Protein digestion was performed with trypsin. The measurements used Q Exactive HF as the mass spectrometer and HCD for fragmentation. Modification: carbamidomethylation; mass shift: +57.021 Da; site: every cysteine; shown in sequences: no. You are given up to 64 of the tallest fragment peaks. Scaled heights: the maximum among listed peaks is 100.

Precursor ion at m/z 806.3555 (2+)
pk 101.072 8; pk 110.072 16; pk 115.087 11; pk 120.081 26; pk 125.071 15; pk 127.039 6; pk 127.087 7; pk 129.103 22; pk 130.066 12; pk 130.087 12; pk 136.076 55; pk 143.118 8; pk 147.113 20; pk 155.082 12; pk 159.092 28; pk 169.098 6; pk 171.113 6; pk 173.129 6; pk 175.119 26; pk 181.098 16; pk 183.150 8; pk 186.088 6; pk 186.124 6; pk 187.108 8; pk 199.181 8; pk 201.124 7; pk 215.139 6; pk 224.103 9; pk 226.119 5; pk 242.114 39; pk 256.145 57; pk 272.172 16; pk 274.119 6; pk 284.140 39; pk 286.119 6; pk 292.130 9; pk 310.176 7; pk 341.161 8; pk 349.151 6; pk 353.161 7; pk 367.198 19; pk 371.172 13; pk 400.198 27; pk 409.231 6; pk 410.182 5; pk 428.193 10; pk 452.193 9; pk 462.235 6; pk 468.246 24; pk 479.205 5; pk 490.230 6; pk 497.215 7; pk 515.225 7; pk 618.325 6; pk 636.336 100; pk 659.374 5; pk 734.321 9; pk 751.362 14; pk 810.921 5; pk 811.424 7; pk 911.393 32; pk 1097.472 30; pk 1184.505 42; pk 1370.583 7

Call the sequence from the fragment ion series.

Neutral precursor mass: 1610.696 Da, from m/z 806.3555 at charge 2+.

y series read C-terminus first; origin at water plus a proton (19.018):
y1 147.113: +128.095 = K
y2 310.176: +163.063 = Y
y3 367.198: +57.022 = G
y4 468.246: +101.048 = T
y6 636.336: +168.090 = a gap (could be A + P, in either order)
y7 751.362: +115.026 = D
y8 911.393: +160.031 = C(+57.02)
y9 1097.472: +186.079 = W
y10 1184.505: +87.033 = S
y11 1370.583: +186.078 = W
From the last y ion up to MH+: 241.12 = a gap, not read here

b series, N-terminal residue first, counted from a proton (1.007):
b 242.114: +241.107 = a gap, not read here
b 428.193: +186.079 = W
b 515.225: +87.032 = S

The steps fix [241.107 Da]WSWCD[168.090 Da]TGYK, where a mass stands for residues that they leave open.

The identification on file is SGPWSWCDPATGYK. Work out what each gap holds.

- SGP: calculated 241.106, observed 241.107
- PA: calculated 168.090, observed 168.090
The peptide's calculated mass is 1610.682 Da.

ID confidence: high
Matched peaks:
- 636.336: y6+
- 256.145: PW-CO internal
- 136.076: Y immonium
- 1184.505: y10+
- 284.140: PW internal
- 242.114: b3+
- 911.393: y8+
- 1097.472: y9+
- 159.092: W immonium
- 400.198: a4+
- 468.246: y4+
- 129.103: y1-H2O+
- 147.113: y1+
- 367.198: y3+
- 751.362: y7+
- 371.172: PWS internal
- 130.087: y1-NH3+
- 155.082: GP internal
- 428.193: b4+
- 224.103: b3-H2O+
- 734.321: y12++
- 341.161: GPW internal
- 497.215: b5-H2O+
- 353.161: PWS-H2O internal
- 127.087: GP-CO internal
- 1370.583: y11+
- 515.225: b5+
- 310.176: y2+
- 274.119: WS internal
- 618.325: y6-H2O+
- 169.098: PA internal
- 490.230: PATGY internal
- 410.182: b4-H2O+